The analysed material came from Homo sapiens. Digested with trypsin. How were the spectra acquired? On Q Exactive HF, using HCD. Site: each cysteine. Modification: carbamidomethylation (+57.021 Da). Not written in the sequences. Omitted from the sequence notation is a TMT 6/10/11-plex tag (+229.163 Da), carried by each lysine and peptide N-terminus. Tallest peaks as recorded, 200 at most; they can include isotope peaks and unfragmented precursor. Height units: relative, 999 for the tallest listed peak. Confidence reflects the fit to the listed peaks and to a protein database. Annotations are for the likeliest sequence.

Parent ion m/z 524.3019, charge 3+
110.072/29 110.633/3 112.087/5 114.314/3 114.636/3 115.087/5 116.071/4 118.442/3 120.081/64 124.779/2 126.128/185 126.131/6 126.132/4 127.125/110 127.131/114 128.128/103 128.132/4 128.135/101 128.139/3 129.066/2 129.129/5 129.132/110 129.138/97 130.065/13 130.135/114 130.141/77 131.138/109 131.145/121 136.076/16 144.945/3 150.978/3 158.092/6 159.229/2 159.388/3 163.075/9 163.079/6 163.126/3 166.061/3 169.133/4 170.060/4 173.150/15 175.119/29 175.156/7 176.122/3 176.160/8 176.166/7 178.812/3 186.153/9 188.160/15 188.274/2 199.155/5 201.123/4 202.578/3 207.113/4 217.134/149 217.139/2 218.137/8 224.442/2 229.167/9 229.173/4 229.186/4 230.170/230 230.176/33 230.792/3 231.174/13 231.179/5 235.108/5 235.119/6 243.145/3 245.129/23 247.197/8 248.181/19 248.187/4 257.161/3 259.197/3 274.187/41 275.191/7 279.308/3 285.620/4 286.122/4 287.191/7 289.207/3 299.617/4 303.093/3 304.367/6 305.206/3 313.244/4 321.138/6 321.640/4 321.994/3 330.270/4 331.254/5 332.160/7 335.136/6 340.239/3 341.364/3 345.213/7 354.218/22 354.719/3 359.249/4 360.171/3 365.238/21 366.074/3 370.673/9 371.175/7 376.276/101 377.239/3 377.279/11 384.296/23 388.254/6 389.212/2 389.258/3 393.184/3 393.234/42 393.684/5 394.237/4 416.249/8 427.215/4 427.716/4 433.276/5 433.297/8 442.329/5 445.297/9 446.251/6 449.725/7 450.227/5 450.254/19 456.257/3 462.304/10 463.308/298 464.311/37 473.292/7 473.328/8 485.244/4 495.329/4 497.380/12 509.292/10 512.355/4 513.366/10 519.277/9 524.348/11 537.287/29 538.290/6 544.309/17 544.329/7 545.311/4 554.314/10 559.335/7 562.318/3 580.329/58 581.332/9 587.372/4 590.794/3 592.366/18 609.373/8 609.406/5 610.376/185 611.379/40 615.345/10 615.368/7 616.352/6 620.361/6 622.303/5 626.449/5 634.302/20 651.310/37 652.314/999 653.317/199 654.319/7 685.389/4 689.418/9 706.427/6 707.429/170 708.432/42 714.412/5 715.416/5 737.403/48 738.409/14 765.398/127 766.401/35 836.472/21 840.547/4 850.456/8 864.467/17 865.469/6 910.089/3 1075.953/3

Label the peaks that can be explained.
b4 652.314
y2 463.308
cleaved tag 230.170
b4 13C 653.317
y3 610.376
reporter ion 126.128
y4 707.429
int PF-CO 217.134
b5 765.398
reporter ion 131.145
reporter ion 130.135
reporter ion 127.131
reporter ion 129.132
reporter ion 127.125
reporter ion 131.138
reporter ion 128.128
y1 376.276
reporter ion 128.135
reporter ion 129.138
reporter ion 130.141
Imm-F 120.081
a5 737.403
y4 13C 708.432
b1 393.234
y3 13C 611.379
y2 13C 464.311
b5 13C 766.401
b3 537.287
int PF 245.129
y4++ 354.218
a6 836.472
a1 365.238
b4-H2O 634.302
b2 450.254
y3-H2O 592.366
b6 864.467
Imm-Y 136.076
a5 13C 738.409
cleaved tag 13C 231.174
y1 13C 377.279
a3 509.292
y4-H2O 689.418
b3-H2O 519.277
y2-H2O 445.297
int PF-CO 13C 218.137
y4-H2O++ 345.213
int PFS 332.160
b4 13C2 654.319
b6 13C 865.469
reporter ion 126.131
b3 13C 538.290
int FS 235.108
reporter ion 129.129
reporter ion 128.132
b1 13C 394.237
int FS-CO 207.113
reporter ion 126.132
y1-NH3 359.249
y4++ 13C 354.719
reporter ion 128.139

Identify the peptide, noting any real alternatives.
YGSDIVPFSK, 0.99

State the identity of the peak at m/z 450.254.
The ion at m/z 450.254 is b2, corresponding to the first 2 residues (YG), charge 1+.

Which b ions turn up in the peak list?
b1, b2, b3, b4, b5 and b6.